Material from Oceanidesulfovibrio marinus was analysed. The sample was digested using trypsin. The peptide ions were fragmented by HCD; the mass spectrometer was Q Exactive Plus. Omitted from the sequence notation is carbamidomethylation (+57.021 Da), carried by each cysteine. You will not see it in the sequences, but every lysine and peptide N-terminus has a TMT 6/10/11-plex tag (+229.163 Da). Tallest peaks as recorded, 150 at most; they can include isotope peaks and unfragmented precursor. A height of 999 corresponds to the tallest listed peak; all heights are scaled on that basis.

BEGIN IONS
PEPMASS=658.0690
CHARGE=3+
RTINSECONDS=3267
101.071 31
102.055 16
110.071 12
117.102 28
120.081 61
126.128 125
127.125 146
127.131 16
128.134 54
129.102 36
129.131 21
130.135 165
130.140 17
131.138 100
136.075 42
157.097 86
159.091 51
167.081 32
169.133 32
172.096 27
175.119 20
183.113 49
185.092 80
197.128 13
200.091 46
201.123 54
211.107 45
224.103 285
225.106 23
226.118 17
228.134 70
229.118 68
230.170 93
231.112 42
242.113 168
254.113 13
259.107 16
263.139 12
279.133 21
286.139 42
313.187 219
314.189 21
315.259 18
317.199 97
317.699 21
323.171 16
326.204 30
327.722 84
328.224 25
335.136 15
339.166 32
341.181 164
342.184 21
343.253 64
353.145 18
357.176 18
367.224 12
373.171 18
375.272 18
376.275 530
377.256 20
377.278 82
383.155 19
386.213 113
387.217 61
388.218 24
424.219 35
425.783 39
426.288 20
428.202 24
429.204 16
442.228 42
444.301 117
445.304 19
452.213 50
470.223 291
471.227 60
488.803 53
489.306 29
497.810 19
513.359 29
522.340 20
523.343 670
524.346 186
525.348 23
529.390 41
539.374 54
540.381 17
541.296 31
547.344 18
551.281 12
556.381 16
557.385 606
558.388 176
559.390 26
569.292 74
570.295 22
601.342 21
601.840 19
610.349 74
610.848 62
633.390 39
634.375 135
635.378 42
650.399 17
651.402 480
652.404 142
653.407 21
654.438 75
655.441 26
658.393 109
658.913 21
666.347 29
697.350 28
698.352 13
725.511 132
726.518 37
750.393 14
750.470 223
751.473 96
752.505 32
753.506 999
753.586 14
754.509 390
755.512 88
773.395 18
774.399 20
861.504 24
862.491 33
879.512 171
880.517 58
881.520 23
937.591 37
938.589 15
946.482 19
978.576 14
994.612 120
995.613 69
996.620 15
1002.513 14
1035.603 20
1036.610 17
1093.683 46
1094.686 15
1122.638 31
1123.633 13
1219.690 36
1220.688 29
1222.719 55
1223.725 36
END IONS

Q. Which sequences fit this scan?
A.
1. LTIPVPSGVEVQFK, probability 99%

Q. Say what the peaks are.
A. 101.071 imm Q, 102.055 imm E, 120.081 imm F, 126.128 reporter, 127.125 reporter, 127.131 reporter, 128.134 reporter, 129.102 int GV-28, 129.131 reporter, 130.135 reporter, 130.140 reporter, 131.138 reporter, 157.097 int GV, 167.081 int PS-18, 169.133 int PV-28, 185.092 int PS, 197.128 int PV, 201.123 int VE-28, 211.107 int VE-18, 224.103 int PSG-18, 225.106 int PSG-18 iso1, 228.134 int VQ, 229.118 int VE, 230.170 cleaved tag, 242.113 int PSG, 286.139 int GVE, 315.259 a1, 326.204 y3^2, 339.166 int EVQ-18, 341.181 int VPSG, 342.184 int VPSG iso1, 343.253 b1, 357.176 int EVQ, 367.224 y4-17^2, 373.171 int SGVE, 376.275 y1, 377.278 y1 iso1, 444.301 b2, 445.304 b2 iso1, 470.223 int PSGVE, 471.227 int PSGVE iso1, 523.343 y2, 524.346 y2 iso1, 525.348 y2 iso2, 529.390 a3, 539.374 b3-18, 540.381 b3-18 iso1, 557.385 b3, 558.388 b3 iso1, 559.390 b3 iso2, 569.292 int PSGVEV, 570.295 int PSGVEV iso1, 601.342 y9-18^2, 601.840 y9-18^2 iso1, 610.349 y9^2, 610.848 y9^2 iso1, 633.390 y3-18, 634.375 y3-17, 635.378 y3-17 iso1, 651.402 y3, 652.404 y3 iso1, 653.407 y3 iso2, 654.438 b4, 655.441 b4 iso1, 725.511 a5, 726.518 a5 iso1, 750.470 y4, 751.473 y4 iso1, 753.506 b5, 754.509 b5 iso1, 755.512 b5 iso2, 861.504 y5-18, 862.491 y5-17, 879.512 y5, 880.517 y5 iso1, 881.520 y5 iso2, 937.591 b7, 938.589 b7 iso1, 978.576 y6, 994.612 b8, 995.613 b8 iso1, 996.620 b8 iso2, 1035.603 y7, 1036.610 y7 iso1, 1093.683 b9, 1094.686 b9 iso1, 1122.638 y8, 1123.633 y8 iso1, 1219.690 y9, 1220.688 y9 iso1, 1222.719 b10, 1223.725 b10 iso1